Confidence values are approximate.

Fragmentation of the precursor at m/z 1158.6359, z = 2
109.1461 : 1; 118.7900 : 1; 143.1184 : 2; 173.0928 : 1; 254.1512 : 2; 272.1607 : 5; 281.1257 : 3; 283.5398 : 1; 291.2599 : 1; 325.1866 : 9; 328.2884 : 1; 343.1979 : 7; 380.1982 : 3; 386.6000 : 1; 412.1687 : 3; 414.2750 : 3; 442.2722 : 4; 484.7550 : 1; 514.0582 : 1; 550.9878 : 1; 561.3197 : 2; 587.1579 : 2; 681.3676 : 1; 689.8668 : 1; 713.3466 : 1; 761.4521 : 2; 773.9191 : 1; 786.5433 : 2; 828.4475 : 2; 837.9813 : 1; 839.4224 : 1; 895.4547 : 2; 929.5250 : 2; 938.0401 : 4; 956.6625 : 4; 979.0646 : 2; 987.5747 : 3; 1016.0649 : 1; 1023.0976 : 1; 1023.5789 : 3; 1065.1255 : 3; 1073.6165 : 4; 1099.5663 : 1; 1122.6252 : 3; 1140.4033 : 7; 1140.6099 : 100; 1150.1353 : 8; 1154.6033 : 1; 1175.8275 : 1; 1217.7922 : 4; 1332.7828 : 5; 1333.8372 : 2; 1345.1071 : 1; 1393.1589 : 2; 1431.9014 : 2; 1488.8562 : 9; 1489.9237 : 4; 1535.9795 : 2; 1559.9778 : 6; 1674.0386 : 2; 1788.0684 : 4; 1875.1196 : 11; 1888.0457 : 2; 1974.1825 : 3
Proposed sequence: GLTAVSNNAGVDNFGLGLLLRSK
Probability: 0.60
Lower-ranked matches: another sequence or form [0.40]
Observed mass: 2315.257 Da
Interpreted peaks: y14 at 1488.8562 | b3 at 272.1607 | b4 at 343.1979 | b3-H2O at 254.1512 | b4-H2O at 325.1866 | a2 at 143.1184 | prec-NH3++ at 1150.1353

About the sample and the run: Source species: Homo sapiens. Peptides were generated by digestion with trypsin. Frag. method: HCD.